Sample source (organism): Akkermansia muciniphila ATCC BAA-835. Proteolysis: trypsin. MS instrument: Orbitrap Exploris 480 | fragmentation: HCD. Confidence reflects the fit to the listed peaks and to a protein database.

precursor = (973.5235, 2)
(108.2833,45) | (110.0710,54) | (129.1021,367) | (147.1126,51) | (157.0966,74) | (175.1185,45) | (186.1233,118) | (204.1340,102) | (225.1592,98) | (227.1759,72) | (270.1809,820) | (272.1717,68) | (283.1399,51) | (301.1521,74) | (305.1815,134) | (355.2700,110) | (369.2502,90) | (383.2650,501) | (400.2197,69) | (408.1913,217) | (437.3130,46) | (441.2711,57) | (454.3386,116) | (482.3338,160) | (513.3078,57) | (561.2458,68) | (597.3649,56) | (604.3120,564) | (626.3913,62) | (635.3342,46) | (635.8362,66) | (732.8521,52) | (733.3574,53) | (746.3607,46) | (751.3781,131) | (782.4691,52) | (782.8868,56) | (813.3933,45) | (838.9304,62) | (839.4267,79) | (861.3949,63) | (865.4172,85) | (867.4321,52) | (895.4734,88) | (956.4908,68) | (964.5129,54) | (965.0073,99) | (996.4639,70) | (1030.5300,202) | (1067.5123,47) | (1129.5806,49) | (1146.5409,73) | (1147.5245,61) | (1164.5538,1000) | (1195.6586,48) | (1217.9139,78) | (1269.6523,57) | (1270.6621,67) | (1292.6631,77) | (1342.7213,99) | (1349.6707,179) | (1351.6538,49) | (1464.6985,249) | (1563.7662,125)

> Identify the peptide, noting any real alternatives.
GVLLVDGKPAMNFPVCTGK
Probability: 90%

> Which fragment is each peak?
147.1126 = y1, 204.1340 = y2, 305.1815 = y3, 408.1913 = y4, 604.3120 = y6, 751.3781 = y7, 865.4172 = y8, 996.4639 = y9, 1164.5538 = y11, 1349.6707 = y13, 1464.6985 = y14, 732.8521 = y14 2+, 1563.7662 = y15, 838.9304 = y16 2+, 895.4734 = y17 2+, 157.0966 = b2, 270.1809 = b3, 383.2650 = b4, 482.3338 = b5, 597.3649 = b6, 1195.6586 = b12, 1342.7213 = b13, 186.1233 = y2-H2O, 1146.5409 = y11-H2O, 1147.5245 = y11-NH3, 129.1021 = a2, 355.2700 = a4, 454.3386 = a5, 964.5129 = precursor-H2O 2+, 965.0073 = precursor-NH3 2+, 227.1759 = internal LL, 301.1521 = internal DGK, 400.2197 = internal VDGK, 441.2711 = internal LLVD, 561.2458 = internal PAMNF, 733.3574 = y14 2+ 13C, 839.4267 = y16 2+ 13C